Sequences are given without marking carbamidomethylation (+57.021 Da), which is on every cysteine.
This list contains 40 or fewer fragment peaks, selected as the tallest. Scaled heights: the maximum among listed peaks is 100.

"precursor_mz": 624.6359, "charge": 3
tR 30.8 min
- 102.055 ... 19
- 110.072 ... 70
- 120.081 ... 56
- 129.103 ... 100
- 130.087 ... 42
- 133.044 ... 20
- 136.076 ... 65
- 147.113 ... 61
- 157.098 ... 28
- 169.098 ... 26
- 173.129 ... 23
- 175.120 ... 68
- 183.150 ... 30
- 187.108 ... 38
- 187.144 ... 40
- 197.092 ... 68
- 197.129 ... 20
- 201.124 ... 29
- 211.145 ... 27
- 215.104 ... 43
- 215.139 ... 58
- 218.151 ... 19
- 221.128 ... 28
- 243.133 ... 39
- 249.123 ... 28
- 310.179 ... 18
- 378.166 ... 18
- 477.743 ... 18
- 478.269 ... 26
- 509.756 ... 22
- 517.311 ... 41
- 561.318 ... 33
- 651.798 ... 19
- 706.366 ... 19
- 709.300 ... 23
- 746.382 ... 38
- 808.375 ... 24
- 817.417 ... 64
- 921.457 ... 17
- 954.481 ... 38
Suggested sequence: [Acetyl]-ATIELCSTHANDASALR [very likely, 90%]
Molecular formula: C76H126N24O29S; Monoisotopic mass: 1870.8843 Da; Precursor mass error: +0.8 ppm; Matched intensity: 38%; Bond coverage: 7 of 16; Precursor neutral mass: 1870.886 Da; Order not shown by the fragments: A1-T2, I3-L5, C6-T8, N11-D12, A13-L16
Assignments:
* 175.12 = y1
* 517.31 = y5
* 746.38 = y7
* 817.42 = y8
* 954.48 = y9
* 477.74 = y9²⁺
* 651.80 = y12²⁺
* 215.10 = b2
* 197.09 = b2-H2O
* 310.18 = b3-H2O
* 187.11 = a2
* 102.06 = Imm-E
* 110.07 = Imm-H
* 133.04 = Imm-C(cam)

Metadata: This one is from Homo sapiens. Recorded for this sample: material: ejaculated spermatozoa. Cleaved with trypsin. Fragmentation type: HCD.